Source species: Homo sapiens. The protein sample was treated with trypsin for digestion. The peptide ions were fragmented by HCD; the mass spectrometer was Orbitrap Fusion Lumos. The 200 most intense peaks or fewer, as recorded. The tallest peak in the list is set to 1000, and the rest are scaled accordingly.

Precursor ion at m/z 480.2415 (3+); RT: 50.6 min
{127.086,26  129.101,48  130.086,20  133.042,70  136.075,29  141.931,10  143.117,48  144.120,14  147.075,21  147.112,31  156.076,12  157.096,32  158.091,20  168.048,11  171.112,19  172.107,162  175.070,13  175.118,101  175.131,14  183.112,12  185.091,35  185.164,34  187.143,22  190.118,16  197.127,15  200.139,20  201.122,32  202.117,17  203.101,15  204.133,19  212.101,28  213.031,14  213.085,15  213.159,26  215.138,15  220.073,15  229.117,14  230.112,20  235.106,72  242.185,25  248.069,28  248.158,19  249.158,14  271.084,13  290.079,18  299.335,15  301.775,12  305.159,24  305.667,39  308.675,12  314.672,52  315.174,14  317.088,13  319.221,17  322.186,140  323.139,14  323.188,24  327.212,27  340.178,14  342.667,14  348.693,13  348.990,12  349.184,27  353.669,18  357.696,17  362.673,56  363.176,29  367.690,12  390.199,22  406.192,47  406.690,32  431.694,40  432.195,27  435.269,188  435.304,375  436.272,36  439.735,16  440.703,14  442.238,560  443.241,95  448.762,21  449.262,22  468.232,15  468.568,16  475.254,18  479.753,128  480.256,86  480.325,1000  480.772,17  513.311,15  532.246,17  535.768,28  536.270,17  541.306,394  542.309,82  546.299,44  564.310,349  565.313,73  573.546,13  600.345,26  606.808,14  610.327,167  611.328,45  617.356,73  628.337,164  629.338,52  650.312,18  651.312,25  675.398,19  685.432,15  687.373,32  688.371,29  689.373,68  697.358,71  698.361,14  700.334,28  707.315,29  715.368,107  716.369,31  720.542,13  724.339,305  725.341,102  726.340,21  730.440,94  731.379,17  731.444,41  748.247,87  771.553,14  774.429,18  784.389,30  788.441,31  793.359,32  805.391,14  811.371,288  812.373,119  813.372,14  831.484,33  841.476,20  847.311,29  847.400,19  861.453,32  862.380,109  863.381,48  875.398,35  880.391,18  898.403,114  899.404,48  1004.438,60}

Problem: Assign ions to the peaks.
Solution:
ion	m/z
y1 +R	175.118
y2 +F	322.186
y3 +I	435.269
y4 +E	564.310
y5 +C(+57.02)	724.339
y5(2+)	362.673
y6 +S	811.371
y6(2+)	406.192
y7 +S	898.403
b3 +RGL	327.212
b4 +D	442.238
b5 +V	541.306
b6 +S	628.337
b6(2+)	314.672
b7 +S	715.368
b8 +C(+57.02)	875.398
b9 +E	1004.438
y1-NH3	158.091
y2-NH3	305.159
y4-H2O	546.299
y5-NH3	707.315
y5-H2O(2+)	353.669
y6-H2O	793.359
y7-H2O	880.391
y7-H2O(2+)	440.703
b6-H2O	610.327
b6-H2O(2+)	305.667
b7-H2O	697.358
b7-H2O(2+)	349.184
a5	513.311
a6	600.345
a7	687.373
a8	847.400
int GL-CO	143.117
int SS-CO	147.075
int GL	171.112
int SS	175.070
int LD-CO	201.122
int SC(+57.02)-CO	220.073
int LD	229.117
int SC(+57.02)	248.069
int C(+57.02)E	290.079
int EIF	390.199
imm(C(cam))	133.042
int GL-CO 13C	144.120
b6(2+) 13C	315.174
y2 13C	323.188
y5(2+) 13C	363.176
y6(2+) 13C	406.690
y3 13C	436.272
b4 13C	443.241
b5 13C	542.309
y4 13C	565.313
b6-H2O 13C	611.328
b6 13C	629.338
a7 13C	688.371
b7-H2O 13C	698.361
b7 13C	716.369
y5 13C	725.341
y5 13C2	726.340
y6 13C	812.373
y6 13C2	813.372
y7 13C	899.404

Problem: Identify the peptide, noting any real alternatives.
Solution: RGLDVSSC(+57.02)EIFR
Posterior probability: 0.99
Lower-ranked matches: nothing close

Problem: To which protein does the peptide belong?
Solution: Coronin-2A (CORO2A, Q92828), residues 328 to 339.

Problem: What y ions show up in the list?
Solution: y1, y2, y3, y4, y5, y6 and y7.